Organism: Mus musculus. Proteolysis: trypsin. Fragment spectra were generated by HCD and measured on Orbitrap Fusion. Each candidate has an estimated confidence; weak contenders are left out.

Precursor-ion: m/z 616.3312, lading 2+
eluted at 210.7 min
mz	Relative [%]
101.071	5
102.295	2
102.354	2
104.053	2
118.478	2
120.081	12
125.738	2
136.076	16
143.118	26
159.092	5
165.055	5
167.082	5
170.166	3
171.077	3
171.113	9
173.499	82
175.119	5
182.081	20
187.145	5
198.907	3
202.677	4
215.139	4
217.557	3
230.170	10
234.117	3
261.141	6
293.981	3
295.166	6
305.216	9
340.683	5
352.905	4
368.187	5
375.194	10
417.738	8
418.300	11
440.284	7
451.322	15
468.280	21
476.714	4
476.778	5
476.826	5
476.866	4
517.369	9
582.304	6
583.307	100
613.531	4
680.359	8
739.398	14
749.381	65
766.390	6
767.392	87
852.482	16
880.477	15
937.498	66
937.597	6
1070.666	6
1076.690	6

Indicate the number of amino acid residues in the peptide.
It contains 8 residues.

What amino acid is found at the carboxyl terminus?
Tyrosine, Y.

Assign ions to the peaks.
- y1 +Y, 182.081
- y2 +I, 295.166
- b1 +(+304.21)-Y, 468.280
- b2 +D, 583.307
- b3 +P, 680.359
- b4 +S, 767.392
- b5 +I, 880.477
- b6 +G, 937.498
- b4-H2O, 749.381
- a1, 440.284
- a4, 739.398
- a5, 852.482
- internal IG-CO, 143.118
- internal IG, 171.113
- imm Y, 136.076
- whole tag, 305.216

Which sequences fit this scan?
  (+304.21)-YDPSIGIY | 0.99

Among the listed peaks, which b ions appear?
b1, b2, b3, b4, b5 and b6.

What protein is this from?
Large ribosomal subunit protein uL5 (Rpl11, Q9CXW4), residues 119 to 126.